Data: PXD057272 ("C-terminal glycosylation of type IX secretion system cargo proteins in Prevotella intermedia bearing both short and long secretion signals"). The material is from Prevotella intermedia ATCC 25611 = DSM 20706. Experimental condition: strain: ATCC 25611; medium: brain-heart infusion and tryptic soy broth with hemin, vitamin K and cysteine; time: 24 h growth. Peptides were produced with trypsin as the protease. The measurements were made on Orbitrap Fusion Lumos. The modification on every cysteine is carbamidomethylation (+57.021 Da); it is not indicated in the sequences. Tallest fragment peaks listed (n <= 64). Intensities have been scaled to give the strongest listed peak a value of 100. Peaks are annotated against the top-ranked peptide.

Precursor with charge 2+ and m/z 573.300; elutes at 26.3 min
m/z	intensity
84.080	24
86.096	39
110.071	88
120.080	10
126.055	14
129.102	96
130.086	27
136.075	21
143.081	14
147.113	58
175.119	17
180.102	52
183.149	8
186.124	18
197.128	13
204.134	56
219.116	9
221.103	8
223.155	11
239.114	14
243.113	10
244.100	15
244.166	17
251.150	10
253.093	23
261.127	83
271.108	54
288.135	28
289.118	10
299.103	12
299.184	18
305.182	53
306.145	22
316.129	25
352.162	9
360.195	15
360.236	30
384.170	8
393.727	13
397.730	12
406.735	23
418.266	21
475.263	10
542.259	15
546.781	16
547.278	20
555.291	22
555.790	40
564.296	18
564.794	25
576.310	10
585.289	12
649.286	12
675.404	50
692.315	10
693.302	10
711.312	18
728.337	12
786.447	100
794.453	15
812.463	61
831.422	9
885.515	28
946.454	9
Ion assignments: 147.113 -> y1, 204.134 -> y2, 305.182 -> y3, 418.266 -> y4, 675.404 -> y7, 812.463 -> y8, 406.735 -> y8++, 728.337 -> b6, 129.102 -> y1-H2O, 130.086 -> y1-NH3, 186.124 -> y2-H2O, 794.453 -> y8-H2O, 397.730 -> y8-H2O++, 316.129 -> b2-H2O, 711.312 -> b6-NH3, 143.081 -> a1, 306.145 -> a2, 564.296 -> precursor-H2O++, 221.103 -> internal HT-H2O, 239.114 -> internal HT, 84.080 -> immonium K-NH3, 86.096 -> immonium L/I, 110.071 -> immonium H, 136.075 -> immonium Y, 564.794 -> precursor-H2O++ isotope
Interpretation: (+42.01)-QYHTGVLTGK
Probability: 35%
Observed mass: 1144.585 Da